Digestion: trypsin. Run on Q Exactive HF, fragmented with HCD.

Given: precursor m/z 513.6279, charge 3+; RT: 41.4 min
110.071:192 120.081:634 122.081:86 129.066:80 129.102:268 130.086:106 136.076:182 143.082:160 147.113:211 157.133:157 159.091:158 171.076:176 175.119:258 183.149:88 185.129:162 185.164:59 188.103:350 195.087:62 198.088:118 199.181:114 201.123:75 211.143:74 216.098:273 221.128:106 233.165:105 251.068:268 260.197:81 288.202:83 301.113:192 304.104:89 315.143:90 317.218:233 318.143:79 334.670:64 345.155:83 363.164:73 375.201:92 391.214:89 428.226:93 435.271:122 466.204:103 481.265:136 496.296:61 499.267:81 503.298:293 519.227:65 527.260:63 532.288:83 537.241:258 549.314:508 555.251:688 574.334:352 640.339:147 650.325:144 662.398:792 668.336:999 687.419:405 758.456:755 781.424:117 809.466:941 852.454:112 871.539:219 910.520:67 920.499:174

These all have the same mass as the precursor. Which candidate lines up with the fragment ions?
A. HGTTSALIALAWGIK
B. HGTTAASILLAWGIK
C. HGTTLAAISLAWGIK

A
Series b and y, matched ions: 16 for A, 9 for B and 9 for C.

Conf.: 0.99
Assignments: y1+ at 147.11, y2+ at 260.20, y3+ at 317.22, y4+ at 503.30, y5+ at 574.33, y6+ at 687.42, y7+ at 758.46, y8+ at 871.54, b2+ at 195.09, b6+ at 555.25, b7+ at 668.34, b7++ at 334.67, b8+ at 781.42, b8++ at 391.21, b9+ at 852.45, b13++ at 640.34, y1-H2O+ at 129.10, y1-NH3+ at 130.09, b5-H2O+ at 466.20, b6-H2O+ at 537.24, b7-H2O+ at 650.33, a6+ at 527.26, int(AL-CO) at 157.13, int(AL) at 185.13, int(AWG) at 315.14, int(LAWG) at 428.23, H immonium at 110.07, W immonium at 159.09
Likely interfering peptide: NTFLNFLR, charge 2, m/z 512.78; its peaks: y1+ at 175.12, b2+ at 216.10, y2+ at 288.20, b3+ at 363.16, y3+ at 435.27, y4+ at 549.31, y5+ at 662.40, y6+ at 809.47